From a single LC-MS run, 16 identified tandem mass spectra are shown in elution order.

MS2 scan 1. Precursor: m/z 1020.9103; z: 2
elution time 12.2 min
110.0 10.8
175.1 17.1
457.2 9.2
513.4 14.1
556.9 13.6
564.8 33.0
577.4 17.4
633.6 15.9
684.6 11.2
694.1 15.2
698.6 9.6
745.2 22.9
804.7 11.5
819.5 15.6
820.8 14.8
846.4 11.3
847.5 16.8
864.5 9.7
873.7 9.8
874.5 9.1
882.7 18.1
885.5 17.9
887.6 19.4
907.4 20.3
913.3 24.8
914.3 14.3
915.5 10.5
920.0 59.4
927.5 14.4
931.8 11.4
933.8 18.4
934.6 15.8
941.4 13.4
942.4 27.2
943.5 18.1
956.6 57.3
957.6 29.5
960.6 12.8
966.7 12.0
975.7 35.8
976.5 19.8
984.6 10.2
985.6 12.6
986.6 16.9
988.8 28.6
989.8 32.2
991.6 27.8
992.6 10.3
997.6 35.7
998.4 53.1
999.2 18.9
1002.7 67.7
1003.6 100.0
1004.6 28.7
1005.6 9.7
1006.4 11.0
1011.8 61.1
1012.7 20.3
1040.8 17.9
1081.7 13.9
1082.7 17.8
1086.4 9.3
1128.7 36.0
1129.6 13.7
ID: SDDDVDEHHGDSQGSGVER (confidence 0.90)
Calculated monoisotopic mass: 2039.8053 Da
Precursor error: +0.4 ppm
Share of listed intensity explained: 25%
Labelled peaks: 110.0 (H immonium), 175.1 (y1 or a2), 564.8 (y11++), 633.6 (y12++), 819.5 (y8), 885.5 (a8), 913.3 (b8), 914.3 (b8 iso1), 920.0 (y17++), 991.6 (y10), 992.6 (y10 iso1), 1011.8 (precursor-H2O++), 1128.7 (y11), 1129.6 (y11 iso1)

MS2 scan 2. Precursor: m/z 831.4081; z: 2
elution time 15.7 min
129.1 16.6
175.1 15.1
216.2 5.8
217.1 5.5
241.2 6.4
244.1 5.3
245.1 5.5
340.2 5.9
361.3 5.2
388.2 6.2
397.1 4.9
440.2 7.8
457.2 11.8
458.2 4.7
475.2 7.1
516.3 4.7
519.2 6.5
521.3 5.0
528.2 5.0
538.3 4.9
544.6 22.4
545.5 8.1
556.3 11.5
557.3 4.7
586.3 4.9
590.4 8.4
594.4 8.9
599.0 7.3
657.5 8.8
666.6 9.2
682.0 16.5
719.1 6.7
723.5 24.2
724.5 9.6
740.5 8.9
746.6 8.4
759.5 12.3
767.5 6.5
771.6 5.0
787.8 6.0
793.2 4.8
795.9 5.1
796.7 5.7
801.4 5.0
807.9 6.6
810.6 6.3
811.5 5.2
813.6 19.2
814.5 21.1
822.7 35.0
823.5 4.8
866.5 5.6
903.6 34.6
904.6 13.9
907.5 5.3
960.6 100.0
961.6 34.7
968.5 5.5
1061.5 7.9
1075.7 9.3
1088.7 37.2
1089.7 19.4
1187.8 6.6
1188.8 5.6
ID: SENGSVKGPSEASAVSR (confidence 0.99)
Calculated monoisotopic mass: 1660.8016 Da
Precursor error: +0.0 ppm
Share of listed intensity explained: 58%
Labelled peaks: 175.1 (y1), 217.1 (b2), 244.1 (y2-H2O), 245.1 (y2-NH3), 361.3 (y3), 388.2 (b4), 457.2 (b5-H2O), 475.2 (b5), 556.3 (b6-H2O), 590.4 (y6), 594.4 (y12++), 657.5 (y14-H2O++), 666.6 (y14++), 723.5 (y15++), 759.5 (b8), 822.7 (precursor-H2O++), 903.6 (y9), 904.6 (y9 iso1), 960.6 (y10), 961.6 (y10 iso1), 1088.7 (y11), 1089.7 (y11 iso1), 1187.8 (y12), 1188.8 (y12 iso1)

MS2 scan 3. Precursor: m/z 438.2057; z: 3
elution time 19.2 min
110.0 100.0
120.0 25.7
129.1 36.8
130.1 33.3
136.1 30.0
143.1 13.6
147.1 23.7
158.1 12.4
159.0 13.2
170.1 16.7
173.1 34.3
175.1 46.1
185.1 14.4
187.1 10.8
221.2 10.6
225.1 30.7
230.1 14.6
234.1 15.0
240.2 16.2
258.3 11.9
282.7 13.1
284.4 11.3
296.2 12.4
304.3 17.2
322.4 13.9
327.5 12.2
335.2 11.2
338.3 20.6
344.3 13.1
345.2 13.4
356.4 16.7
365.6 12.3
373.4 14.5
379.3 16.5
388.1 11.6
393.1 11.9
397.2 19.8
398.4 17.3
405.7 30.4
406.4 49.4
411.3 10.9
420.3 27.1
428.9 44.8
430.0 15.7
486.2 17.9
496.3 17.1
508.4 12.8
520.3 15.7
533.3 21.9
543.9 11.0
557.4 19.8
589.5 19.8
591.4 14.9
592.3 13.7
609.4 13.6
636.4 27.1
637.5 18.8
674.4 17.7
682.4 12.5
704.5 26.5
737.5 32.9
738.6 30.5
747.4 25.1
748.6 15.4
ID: SHLASIM(ox)C(cam)YSK (confidence 0.99)
Calculated monoisotopic mass: 1311.5951 Da
Precursor error: +0.1 ppm
Share of listed intensity explained: 26%
Labelled peaks: 110.0 (H immonium), 129.1 (y1-H2O), 136.1 (Y immonium), 147.1 (y1), 225.1 (b2), 234.1 (y2), 338.3 (b3), 397.2 (y3), 496.3 (b5), 557.4 (y4), 591.4 (b6-H2O), 609.4 (b6)

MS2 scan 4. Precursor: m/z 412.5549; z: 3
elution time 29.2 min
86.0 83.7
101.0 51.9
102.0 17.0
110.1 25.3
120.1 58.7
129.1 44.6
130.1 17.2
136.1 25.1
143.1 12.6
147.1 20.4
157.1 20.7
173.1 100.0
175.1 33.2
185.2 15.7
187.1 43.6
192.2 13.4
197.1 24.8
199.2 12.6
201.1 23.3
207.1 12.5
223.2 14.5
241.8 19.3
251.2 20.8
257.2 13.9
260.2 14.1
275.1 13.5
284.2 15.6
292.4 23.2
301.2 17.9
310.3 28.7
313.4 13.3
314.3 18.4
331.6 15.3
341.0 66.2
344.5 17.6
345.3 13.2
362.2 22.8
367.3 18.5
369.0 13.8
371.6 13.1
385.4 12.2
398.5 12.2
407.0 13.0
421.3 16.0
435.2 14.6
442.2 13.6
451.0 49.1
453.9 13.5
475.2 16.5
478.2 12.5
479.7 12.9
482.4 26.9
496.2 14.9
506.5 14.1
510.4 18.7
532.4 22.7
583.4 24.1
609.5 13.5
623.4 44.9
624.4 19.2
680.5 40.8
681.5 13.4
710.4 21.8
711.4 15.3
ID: GAQLADPTHLGR (confidence 0.99)
Calculated monoisotopic mass: 1234.6418 Da
Precursor error: +0.8 ppm
Share of listed intensity explained: 36%
Labelled peaks: 86.0 (L/I immonium), 101.0 (a2), 110.1 (H immonium), 129.1 (b2), 173.1 (y3++), 175.1 (y1), 257.2 (b3), 341.0 (y6++), 345.3 (y3), 398.5 (y7++), 482.4 (y4), 583.4 (y5), 680.5 (y6), 681.5 (y6 iso1)

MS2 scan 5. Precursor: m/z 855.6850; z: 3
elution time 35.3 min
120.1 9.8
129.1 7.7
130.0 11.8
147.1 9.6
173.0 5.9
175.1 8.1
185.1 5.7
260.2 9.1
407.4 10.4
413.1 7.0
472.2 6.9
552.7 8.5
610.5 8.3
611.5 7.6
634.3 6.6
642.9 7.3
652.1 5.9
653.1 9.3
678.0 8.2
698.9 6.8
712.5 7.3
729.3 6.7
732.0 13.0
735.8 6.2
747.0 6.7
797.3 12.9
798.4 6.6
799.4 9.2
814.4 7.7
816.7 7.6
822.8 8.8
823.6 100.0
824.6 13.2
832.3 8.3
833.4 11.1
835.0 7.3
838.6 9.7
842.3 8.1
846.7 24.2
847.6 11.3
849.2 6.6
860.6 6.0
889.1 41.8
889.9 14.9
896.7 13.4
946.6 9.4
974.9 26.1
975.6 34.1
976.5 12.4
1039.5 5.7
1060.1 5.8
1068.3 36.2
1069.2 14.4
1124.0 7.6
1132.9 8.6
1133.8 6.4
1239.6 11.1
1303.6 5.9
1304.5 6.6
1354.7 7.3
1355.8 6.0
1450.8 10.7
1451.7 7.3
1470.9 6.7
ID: DGEEGEGDGGEANEDRGC(cam)SGDILAR (confidence 0.99)
Calculated monoisotopic mass: 2564.0317 Da
Precursor error: +0.6 ppm
Share of listed intensity explained: 27%
Labelled peaks: 173.0 (b2), 175.1 (y1), 413.1 (b4-H2O), 472.2 (y4), 610.5 (y11++), 712.5 (y21+++), 732.0 (y13++), 822.8 (y15-H2O++), 832.3 (y15++), 860.6 (y16++), 889.1 (y17++), 946.6 (y18++), 974.9 (y19++), 1039.5 (y20++), 1068.3 (y21++), 1132.9 (y22++)

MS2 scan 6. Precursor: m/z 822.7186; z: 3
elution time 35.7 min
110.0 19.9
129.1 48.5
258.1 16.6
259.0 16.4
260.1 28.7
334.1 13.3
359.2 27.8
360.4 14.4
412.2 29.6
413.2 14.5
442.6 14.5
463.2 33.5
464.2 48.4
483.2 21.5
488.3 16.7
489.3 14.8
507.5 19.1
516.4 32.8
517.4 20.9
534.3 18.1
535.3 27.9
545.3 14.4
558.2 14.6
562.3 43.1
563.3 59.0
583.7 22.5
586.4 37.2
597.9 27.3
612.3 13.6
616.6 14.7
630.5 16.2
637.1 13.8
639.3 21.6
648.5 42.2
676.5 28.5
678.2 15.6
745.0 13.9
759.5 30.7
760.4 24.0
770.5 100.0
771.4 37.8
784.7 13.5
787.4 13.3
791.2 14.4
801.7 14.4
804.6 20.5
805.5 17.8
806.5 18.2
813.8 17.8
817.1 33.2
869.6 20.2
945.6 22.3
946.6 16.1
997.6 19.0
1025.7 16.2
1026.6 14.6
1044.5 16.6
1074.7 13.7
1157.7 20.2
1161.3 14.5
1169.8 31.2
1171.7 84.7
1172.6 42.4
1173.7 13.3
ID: KSTVTTHEM(ox)YTPEWFEAHQK (confidence 0.99)
Calculated monoisotopic mass: 2465.1322 Da
Precursor error: +0.7 ppm
Share of listed intensity explained: 36%
Labelled peaks: 110.0 (H immonium), 129.1 (y1-H2O), 258.1 (y2-NH3), 412.2 (y3), 483.2 (y4), 516.4 (b9++), 586.4 (y9++), 597.9 (b10++), 612.3 (y5), 637.1 (y10++), 648.5 (b11++), 759.5 (y6), 817.1 (precursor-H2O+++), 945.6 (y7), 946.6 (y7 iso1), 1074.7 (y8), 1169.8 (y19++), 1171.7 (y9), 1172.6 (y9 iso1)

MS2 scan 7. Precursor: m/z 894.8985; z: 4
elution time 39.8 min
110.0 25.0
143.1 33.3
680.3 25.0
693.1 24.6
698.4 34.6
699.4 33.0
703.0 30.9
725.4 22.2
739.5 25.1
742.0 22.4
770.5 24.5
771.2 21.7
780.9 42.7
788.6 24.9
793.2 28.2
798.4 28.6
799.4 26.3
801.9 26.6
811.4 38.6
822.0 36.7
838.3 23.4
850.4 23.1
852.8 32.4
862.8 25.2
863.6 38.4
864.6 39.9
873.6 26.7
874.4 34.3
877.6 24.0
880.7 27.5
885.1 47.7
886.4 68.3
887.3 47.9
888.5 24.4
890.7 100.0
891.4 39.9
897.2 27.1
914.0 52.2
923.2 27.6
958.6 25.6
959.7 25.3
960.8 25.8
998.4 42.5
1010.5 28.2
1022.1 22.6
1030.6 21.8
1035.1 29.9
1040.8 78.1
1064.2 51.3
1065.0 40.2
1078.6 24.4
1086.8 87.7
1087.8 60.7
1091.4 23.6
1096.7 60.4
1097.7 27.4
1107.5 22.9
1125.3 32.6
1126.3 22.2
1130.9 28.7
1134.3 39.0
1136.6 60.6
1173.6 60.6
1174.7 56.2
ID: GLSEAGAHDERGHSPGSFGSEGGSHSGAFLSYEGSR (confidence 0.99)
Calculated monoisotopic mass: 3575.5686 Da
Precursor error: -1.0 ppm
Share of listed intensity explained: 41%
Labelled peaks: 110.0 (H immonium), 143.1 (a2), 680.3 (y6-H2O), 698.4 (y6), 703.0 (b14++), 725.4 (y22+++), 811.4 (y7), 838.3 (b9), 850.4 (b27+++), 864.6 (y17++), 890.7 (precursor-H2O++++), 897.2 (b18++), 914.0 (y27+++), 958.6 (y8), 960.8 (b30+++ or b20-NH3++), 1040.8 (y31+++), 1064.2 (y32+++), 1086.8 (y10 or y22++), 1107.5 (y33+++), 1130.9 (y23++), 1134.3 (b24++), 1173.6 (y11), 1174.7 (y11 iso1)

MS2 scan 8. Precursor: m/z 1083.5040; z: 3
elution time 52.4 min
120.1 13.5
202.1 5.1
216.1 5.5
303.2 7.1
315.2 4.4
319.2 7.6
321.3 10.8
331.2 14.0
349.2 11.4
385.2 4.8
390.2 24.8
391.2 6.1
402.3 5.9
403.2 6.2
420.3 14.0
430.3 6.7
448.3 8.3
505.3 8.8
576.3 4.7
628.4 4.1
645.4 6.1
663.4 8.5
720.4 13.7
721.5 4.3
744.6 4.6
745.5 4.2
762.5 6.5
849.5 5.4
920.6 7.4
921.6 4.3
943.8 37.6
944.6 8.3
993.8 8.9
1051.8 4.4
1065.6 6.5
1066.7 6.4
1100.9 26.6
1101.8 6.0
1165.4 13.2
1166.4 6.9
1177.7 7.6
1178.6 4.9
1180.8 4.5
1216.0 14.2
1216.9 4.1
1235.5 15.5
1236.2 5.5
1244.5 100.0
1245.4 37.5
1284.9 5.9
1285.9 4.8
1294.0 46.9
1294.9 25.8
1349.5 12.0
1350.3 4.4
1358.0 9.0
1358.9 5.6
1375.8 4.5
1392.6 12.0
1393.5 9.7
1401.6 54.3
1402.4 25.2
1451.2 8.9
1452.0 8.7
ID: GGSFVSQVGTESQVPRPAATDEQAEGSADAGDK (confidence 0.99)
Calculated monoisotopic mass: 3247.4865 Da
Precursor error: +1.1 ppm
Share of listed intensity explained: 67%
Labelled peaks: 120.1 (F immonium), 202.1 (b3), 319.2 (y3), 321.3 (a4), 331.2 (b4-H2O), 349.2 (b4), 390.2 (y4), 391.2 (y4 iso1), 420.3 (a5), 430.3 (b5-H2O), 448.3 (b5), 505.3 (y5), 576.3 (y6), 663.4 (y7 or b7), 720.4 (y8), 721.5 (y8 iso1), 744.6 (b8-H2O), 762.5 (b8), 849.5 (y9), 943.8 (y19++), 1100.9 (y22++ or b22++), 1165.4 (y23++ or b23++), 1177.7 (y12), 1178.6 (y12 iso1), 1216.0 (y24++), 1235.5 (y25-H2O++ or y25-NH3++), 1244.5 (y25++), 1294.0 (y26++ or b26++), 1358.0 (y27++), 1392.6 (y28-H2O++ or y28-NH3++), 1401.6 (y28++), 1451.2 (y29++)

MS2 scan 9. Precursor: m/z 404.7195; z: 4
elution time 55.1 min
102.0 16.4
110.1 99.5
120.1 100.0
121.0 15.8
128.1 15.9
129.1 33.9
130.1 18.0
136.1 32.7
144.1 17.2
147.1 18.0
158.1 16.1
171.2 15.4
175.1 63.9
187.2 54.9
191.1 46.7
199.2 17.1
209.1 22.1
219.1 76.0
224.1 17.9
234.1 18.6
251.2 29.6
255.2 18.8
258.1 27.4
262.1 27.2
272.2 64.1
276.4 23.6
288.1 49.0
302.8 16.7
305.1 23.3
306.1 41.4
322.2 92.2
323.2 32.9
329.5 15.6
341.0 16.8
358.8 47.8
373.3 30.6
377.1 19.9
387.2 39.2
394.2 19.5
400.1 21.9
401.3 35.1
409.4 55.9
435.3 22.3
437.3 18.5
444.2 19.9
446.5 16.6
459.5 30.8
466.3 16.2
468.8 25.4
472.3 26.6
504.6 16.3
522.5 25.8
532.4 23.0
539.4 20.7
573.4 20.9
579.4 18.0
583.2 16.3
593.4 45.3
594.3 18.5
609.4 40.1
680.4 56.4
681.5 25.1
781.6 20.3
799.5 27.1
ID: DREATLLHASSIFR (confidence 0.99)
Calculated monoisotopic mass: 1614.8478 Da
Precursor error: +0.7 ppm
Share of listed intensity explained: 41%
Labelled peaks: 110.1 (H immonium), 120.1 (F immonium), 158.1 (y1-NH3), 175.1 (y1), 255.2 (b2-NH3), 272.2 (b2), 322.2 (y2), 401.3 (b3), 409.4 (y7++), 435.3 (y3), 444.2 (a4), 468.8 (b8++), 472.3 (b4), 504.6 (b9++), 522.5 (y9++ or y4), 609.4 (y5), 680.4 (y6), 681.5 (y6 iso1), 799.5 (b7)

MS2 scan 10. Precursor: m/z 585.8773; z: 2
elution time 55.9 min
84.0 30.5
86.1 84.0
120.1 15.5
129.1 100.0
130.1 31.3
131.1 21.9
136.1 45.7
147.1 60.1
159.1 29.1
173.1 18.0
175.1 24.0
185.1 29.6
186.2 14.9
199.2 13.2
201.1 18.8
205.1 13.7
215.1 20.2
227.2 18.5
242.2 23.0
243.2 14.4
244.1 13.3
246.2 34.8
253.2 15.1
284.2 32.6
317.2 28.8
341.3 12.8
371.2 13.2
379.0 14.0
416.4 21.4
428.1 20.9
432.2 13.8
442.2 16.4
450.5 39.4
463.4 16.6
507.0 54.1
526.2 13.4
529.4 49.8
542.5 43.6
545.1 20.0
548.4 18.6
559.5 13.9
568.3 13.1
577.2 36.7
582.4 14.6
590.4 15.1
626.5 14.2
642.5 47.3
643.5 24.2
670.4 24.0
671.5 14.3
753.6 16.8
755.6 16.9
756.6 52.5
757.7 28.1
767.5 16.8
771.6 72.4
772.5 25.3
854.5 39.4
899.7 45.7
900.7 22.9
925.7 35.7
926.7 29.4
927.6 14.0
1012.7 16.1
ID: SALKEILVAVK (confidence 0.99)
Calculated monoisotopic mass: 1169.7384 Da
Precursor error: +1.4 ppm
Share of listed intensity explained: 53%
Labelled peaks: 86.1 (L/I immonium), 129.1 (y1-H2O), 147.1 (y1), 159.1 (b2), 246.2 (y2), 317.2 (y3), 416.4 (y4), 450.5 (y8++), 507.0 (y9++), 529.4 (y5), 542.5 (y10++), 577.2 (precursor-H2O++), 642.5 (y6), 643.5 (y6 iso1), 753.6 (y7-H2O), 755.6 (b7), 771.6 (y7), 772.5 (y7 iso1), 854.5 (b8), 899.7 (y8), 900.7 (y8 iso1), 925.7 (b9), 1012.7 (y9)

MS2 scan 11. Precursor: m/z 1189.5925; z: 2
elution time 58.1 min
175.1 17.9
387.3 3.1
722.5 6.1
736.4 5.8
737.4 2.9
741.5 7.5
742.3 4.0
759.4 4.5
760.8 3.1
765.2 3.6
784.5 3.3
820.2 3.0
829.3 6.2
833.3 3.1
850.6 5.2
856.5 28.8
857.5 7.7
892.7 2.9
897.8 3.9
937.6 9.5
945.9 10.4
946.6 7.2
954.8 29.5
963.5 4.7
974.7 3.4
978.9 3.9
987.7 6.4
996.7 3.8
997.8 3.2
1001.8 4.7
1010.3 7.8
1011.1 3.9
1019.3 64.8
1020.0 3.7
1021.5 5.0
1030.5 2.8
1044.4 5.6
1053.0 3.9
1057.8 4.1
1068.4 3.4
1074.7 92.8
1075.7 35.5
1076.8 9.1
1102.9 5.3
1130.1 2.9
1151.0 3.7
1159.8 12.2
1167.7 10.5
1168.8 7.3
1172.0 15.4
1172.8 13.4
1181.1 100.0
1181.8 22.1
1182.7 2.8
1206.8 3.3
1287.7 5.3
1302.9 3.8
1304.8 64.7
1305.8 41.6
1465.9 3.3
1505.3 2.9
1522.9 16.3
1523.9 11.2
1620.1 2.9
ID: LLDENRDGYIDHSQYATLVR (confidence 0.99)
Calculated monoisotopic mass: 2377.1662 Da
Precursor error: +1.8 ppm
Share of listed intensity explained: 71%
Labelled peaks: 175.1 (y1), 387.3 (y3), 722.5 (y6), 741.5 (b6), 742.3 (b6 iso1), 850.6 (y7), 856.5 (b7), 857.5 (b7 iso1), 897.8 (y15++), 937.6 (y8), 945.9 (b16++ or y16-H2O++), 954.8 (y16++), 1019.3 (y17++), 1074.7 (y9), 1075.7 (y9 iso1), 1181.1 (precursor-H2O++), 1287.7 (b11-NH3), 1302.9 (y11), 1304.8 (b11), 1305.8 (b11 iso1), 1465.9 (y12), 1522.9 (y13), 1523.9 (y13 iso1)

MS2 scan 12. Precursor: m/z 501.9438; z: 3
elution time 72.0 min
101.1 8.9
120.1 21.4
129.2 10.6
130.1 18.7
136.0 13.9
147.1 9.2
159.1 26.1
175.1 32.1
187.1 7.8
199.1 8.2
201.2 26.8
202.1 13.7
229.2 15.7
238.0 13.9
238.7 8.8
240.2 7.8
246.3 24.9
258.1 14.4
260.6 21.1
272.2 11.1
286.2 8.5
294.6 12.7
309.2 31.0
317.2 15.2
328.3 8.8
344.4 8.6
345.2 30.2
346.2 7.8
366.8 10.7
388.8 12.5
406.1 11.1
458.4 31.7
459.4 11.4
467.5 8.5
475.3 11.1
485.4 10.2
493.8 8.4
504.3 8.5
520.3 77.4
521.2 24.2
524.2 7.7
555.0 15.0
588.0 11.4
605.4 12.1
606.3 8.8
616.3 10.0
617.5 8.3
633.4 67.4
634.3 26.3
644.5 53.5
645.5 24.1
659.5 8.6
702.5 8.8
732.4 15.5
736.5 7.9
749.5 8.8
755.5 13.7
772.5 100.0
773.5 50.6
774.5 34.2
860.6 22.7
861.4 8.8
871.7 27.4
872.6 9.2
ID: HGNPNIVQWLVAR (confidence 0.99)
Calculated monoisotopic mass: 1502.8106 Da
Precursor error: -0.7 ppm
Share of listed intensity explained: 63%
Labelled peaks: 159.1 (W immonium), 175.1 (y1), 246.3 (y2), 260.6 (b5++), 309.2 (b3), 317.2 (b6++), 328.3 (y3-NH3), 345.2 (y3), 366.8 (b7++), 406.1 (b4), 458.4 (y4), 459.4 (y4 iso1), 520.3 (b5), 521.2 (b5 iso1), 524.2 (b9++), 633.4 (b6), 634.3 (b6 iso1), 644.5 (y5), 645.5 (y5 iso1), 732.4 (b7), 772.5 (y6), 773.5 (y6 iso1), 860.6 (b8), 861.4 (b8 iso1), 871.7 (y7), 872.6 (y7 iso1)

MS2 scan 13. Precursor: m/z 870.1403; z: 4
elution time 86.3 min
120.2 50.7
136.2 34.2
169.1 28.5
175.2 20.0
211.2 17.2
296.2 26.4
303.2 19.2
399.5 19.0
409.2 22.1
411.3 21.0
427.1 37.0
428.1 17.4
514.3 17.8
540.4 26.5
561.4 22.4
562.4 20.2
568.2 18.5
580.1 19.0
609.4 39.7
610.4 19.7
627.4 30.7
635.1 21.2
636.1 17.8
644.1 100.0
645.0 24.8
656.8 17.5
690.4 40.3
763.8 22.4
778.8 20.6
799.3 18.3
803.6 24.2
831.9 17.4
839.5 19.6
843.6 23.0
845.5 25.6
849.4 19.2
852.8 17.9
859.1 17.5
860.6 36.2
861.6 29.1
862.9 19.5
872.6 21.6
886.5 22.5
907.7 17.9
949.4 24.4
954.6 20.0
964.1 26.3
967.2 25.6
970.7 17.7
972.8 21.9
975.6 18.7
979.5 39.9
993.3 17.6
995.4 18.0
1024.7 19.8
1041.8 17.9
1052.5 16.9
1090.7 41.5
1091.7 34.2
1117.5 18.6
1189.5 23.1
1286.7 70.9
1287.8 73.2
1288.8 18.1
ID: ESPLLSPPSAQEGDTAYEDGFPVDDGLEEEQR (confidence 0.90)
Calculated monoisotopic mass: 3476.5379 Da
Precursor error: -1.7 ppm
Share of listed intensity explained: 49%
Labelled peaks: 120.2 (F immonium), 136.2 (Y immonium), 175.2 (y1), 296.2 (b3-H2O), 303.2 (y2), 409.2 (b4-H2O), 427.1 (b4), 540.4 (b5), 561.4 (y4), 609.4 (b6-H2O), 610.4 (b6-H2O iso1), 627.4 (b6), 644.1 (y11++), 690.4 (y5), 843.6 (y7-NH3), 860.6 (y7), 872.6 (b17++), 949.4 (y16++), 975.6 (y8), 979.5 (b10), 1090.7 (y9), 1091.7 (y9 iso1), 1189.5 (y10), 1286.7 (y11)

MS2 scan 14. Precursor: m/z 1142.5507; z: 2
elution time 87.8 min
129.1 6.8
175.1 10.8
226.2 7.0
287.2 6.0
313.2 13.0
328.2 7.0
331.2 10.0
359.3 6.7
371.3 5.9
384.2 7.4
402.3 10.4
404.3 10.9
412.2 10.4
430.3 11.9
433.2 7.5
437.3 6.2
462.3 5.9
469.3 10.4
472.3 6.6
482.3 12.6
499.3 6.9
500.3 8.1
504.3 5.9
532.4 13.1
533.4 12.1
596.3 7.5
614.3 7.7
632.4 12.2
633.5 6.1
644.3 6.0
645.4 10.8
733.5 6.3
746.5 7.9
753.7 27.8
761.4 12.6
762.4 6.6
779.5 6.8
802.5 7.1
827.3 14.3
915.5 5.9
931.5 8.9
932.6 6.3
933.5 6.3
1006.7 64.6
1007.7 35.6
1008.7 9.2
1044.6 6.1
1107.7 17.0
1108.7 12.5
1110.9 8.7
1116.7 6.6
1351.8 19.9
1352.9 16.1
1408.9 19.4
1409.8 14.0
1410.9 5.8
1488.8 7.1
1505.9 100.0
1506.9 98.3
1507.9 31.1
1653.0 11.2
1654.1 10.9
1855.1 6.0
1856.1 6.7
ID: DGTGVSDFPGPFTPYTLQTQR (confidence 0.99)
Calculated monoisotopic mass: 2283.0808 Da
Precursor error: +2.7 ppm
Share of listed intensity explained: 74%
Labelled peaks: 175.1 (y1), 313.2 (b4-H2O), 331.2 (b4), 402.3 (a5), 404.3 (y3), 412.2 (b5-H2O), 430.3 (b5), 499.3 (b6-H2O), 500.3 (b6-NH3), 532.4 (y4), 614.3 (b7-H2O), 632.4 (b7), 633.5 (b7 iso1), 645.4 (y5), 746.5 (y6), 753.7 (y13++), 761.4 (b8-H2O), 779.5 (b8), 827.3 (y14++), 915.5 (b10-H2O), 933.5 (b10), 1006.7 (y8), 1007.7 (y8 iso1), 1107.7 (y9), 1108.7 (y9 iso1), 1351.8 (y11), 1352.9 (y11 iso1), 1408.9 (y12), 1409.8 (y12 iso1), 1488.8 (y13-NH3), 1505.9 (y13), 1506.9 (y13 iso1), 1653.0 (y14), 1654.1 (y14 iso1), 1855.1 (y16), 1856.1 (y16 iso1)

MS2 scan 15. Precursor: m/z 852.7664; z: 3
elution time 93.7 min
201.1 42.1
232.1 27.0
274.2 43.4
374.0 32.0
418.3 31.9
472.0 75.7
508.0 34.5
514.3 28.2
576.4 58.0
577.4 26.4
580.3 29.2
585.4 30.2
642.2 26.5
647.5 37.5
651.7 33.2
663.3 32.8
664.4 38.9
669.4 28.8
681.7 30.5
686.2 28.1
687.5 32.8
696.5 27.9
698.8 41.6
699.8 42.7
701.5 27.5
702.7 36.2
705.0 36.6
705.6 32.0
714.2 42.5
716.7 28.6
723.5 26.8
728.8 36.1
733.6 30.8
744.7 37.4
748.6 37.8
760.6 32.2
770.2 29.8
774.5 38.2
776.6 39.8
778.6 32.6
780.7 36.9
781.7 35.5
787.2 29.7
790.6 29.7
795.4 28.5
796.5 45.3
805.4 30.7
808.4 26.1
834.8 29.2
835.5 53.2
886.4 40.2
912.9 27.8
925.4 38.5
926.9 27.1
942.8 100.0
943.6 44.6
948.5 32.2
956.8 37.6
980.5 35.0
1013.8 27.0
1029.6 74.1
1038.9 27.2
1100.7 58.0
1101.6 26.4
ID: EALAEAELETEGNVASPPFVLDVR (confidence 0.90)
Calculated monoisotopic mass: 2555.2755 Da
Precursor error: +0.7 ppm
Share of listed intensity explained: 23%
Labelled peaks: 201.1 (b2), 274.2 (y2), 514.3 (b5), 585.4 (b6), 686.2 (y13++), 696.5 (b7-H2O), 748.6 (y6), 942.8 (y8), 943.6 (y8 iso1), 1029.6 (y9), 1100.7 (y10), 1101.6 (y10 iso1)

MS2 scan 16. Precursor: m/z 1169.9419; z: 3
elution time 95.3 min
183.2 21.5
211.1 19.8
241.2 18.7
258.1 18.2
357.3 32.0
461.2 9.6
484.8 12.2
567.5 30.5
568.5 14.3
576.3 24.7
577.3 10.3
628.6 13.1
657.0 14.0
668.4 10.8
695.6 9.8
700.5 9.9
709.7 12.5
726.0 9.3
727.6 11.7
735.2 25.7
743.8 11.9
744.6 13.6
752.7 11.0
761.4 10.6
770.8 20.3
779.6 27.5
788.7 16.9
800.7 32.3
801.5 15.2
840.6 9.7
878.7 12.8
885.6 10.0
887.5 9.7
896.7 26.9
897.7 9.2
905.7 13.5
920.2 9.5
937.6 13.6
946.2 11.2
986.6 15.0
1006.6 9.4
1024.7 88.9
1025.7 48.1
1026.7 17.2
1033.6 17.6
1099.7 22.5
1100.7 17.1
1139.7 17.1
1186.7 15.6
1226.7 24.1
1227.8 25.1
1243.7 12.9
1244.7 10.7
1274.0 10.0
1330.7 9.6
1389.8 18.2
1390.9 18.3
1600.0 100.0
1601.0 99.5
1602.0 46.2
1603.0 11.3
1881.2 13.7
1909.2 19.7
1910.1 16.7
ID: TRPGLTTGTTLSSGSSAFSVPLYSDPSC(cam)LPLPLK (confidence 0.99)
Calculated monoisotopic mass: 3506.7967 Da
Precursor error: +2.0 ppm
Share of listed intensity explained: 59%
Labelled peaks: 241.2 (b2-NH3), 258.1 (b2), 357.3 (y3), 567.5 (y5), 568.5 (y5 iso1), 695.6 (y12++), 709.7 (b15++), 727.6 (b7), 779.6 (b17-H2O++), 788.7 (b17++), 800.7 (y14++), 840.6 (y7), 885.6 (b9), 896.7 (b19-H2O++), 905.7 (b19++), 946.2 (b20-H2O++), 986.6 (b10), 1006.6 (y9-H2O), 1024.7 (y9), 1025.7 (y9 iso1), 1099.7 (b11), 1100.7 (b11 iso1), 1139.7 (y10), 1186.7 (b12), 1226.7 (y11), 1330.7 (b14), 1389.8 (y12), 1600.0 (y14), 1601.0 (y14 iso1)

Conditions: The sample was sourced from Toxoplasma gondii. Protein cleavage by trypsin. MS used: Orbitrap Eclipse. Fragment tolerance: 0.5 m/z.